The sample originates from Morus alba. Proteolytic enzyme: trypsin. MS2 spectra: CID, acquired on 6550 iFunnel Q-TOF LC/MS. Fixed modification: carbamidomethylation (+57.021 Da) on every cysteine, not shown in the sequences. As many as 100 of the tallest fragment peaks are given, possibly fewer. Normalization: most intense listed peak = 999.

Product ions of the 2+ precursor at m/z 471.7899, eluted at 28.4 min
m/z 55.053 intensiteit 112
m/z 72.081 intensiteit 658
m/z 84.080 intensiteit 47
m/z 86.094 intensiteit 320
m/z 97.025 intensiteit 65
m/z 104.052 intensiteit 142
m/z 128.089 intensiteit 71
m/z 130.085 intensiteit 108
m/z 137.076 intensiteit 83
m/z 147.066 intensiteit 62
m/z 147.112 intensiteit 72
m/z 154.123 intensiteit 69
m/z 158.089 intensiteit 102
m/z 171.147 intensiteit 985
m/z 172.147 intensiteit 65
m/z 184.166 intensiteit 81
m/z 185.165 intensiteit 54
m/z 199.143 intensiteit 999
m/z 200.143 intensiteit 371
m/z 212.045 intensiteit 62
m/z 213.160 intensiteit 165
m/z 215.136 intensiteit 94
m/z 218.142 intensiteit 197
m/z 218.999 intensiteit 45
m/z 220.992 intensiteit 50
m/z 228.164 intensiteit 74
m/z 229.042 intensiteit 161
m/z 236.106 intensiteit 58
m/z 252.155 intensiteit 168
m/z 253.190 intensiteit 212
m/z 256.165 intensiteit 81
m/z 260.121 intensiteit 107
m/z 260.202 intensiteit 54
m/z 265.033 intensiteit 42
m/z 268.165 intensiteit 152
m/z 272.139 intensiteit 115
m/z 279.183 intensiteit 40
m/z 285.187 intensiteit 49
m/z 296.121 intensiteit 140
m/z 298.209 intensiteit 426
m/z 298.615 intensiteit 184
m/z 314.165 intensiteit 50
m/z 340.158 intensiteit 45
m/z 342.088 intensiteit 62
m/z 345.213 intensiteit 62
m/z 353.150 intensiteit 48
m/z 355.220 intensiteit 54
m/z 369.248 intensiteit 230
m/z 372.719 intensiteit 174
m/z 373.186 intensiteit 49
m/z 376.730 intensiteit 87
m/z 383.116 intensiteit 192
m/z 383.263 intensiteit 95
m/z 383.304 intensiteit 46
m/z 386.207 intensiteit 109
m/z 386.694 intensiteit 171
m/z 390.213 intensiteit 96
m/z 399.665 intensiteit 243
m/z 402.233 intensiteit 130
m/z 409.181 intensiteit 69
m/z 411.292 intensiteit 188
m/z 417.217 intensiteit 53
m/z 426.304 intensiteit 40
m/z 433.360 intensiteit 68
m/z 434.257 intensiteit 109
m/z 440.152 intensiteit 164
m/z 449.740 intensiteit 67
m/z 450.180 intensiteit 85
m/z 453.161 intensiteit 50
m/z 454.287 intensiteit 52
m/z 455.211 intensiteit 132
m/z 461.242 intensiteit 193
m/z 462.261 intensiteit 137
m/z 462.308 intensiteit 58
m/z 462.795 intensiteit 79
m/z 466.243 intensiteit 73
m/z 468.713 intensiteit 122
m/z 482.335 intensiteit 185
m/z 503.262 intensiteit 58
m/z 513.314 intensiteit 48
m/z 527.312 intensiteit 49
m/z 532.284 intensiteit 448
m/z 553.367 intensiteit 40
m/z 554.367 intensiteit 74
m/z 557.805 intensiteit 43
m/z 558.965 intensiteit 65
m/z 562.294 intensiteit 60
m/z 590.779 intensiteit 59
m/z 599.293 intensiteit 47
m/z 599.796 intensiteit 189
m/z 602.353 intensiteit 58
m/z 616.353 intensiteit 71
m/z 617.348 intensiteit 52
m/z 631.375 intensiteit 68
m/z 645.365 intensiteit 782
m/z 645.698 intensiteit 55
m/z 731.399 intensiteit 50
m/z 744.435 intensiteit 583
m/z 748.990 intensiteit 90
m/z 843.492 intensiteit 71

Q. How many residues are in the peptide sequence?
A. A total of 9 residues.

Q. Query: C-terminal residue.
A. Arginine, i.e. R.

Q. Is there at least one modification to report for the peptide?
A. No, there is none to report.

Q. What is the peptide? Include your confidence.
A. VVVIAATNR (prob. 0.99)

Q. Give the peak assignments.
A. 72.081 (imm. V), 86.094 (imm. L/I), 158.089 (y_1-NH3+), 171.147 (a_2+), 185.165 (VI-CO internal), 199.143 (b_2+), 213.160 (VI internal), 256.165 (IAA internal), 272.139 (y_2-NH3+), 298.209 (b_3+), 372.719 (y_7++), 373.186 (y_3-NH3+), 383.263 (VVIA internal), 390.213 (y_3+), 411.292 (b_4+), 461.242 (y_4+), 482.335 (b_5+), 532.284 (y_5+), 553.367 (b_6+), 645.365 (y_6+), 744.435 (y_7+), 843.492 (y_8+)

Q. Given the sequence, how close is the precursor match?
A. A theoretical m/z of 471.7902 puts the error at -0.6 ppm.

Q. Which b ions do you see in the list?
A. b2, b3, b4, b5 and b6.